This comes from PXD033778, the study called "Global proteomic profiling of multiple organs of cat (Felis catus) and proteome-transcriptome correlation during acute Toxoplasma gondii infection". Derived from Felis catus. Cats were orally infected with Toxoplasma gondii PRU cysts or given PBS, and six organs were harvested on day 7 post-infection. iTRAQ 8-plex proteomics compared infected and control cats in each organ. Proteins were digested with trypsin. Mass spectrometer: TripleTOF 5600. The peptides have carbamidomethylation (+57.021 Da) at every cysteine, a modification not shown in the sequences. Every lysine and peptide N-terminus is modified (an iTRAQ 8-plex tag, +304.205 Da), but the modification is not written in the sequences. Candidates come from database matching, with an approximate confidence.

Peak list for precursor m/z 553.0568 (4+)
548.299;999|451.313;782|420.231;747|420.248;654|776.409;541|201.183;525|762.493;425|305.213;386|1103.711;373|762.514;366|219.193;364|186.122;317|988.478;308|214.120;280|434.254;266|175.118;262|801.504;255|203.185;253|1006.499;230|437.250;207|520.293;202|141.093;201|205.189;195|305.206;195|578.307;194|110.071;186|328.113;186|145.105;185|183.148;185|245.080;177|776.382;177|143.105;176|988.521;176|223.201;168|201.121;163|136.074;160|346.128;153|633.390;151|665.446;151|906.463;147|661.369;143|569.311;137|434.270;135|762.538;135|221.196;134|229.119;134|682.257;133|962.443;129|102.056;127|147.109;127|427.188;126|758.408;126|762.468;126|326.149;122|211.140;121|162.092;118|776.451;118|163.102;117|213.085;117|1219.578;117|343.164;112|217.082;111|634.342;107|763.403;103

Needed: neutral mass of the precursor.
2208.198 Da, from (m/z − 1.00728) × 4.

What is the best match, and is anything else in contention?
DQLDETVNVEPLTK 0.99

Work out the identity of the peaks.
- imm(E), 102.056
- cleaved tag, 305.213
- b1, 420.248
- y1, 451.313
- b2, 548.299
- a3, 633.390
- b3, 661.369
- y3, 665.446
- b4-H2O, 758.408
- y4, 762.493
- b4, 776.409
- b6-H2O, 988.478
- b6, 1006.499

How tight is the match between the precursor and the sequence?
Against the calculated m/z of 553.0598, the error is -5.3 ppm.

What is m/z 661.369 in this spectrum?
m/z 661.369 is b3: the first 3 residues (DQL), charge 1+.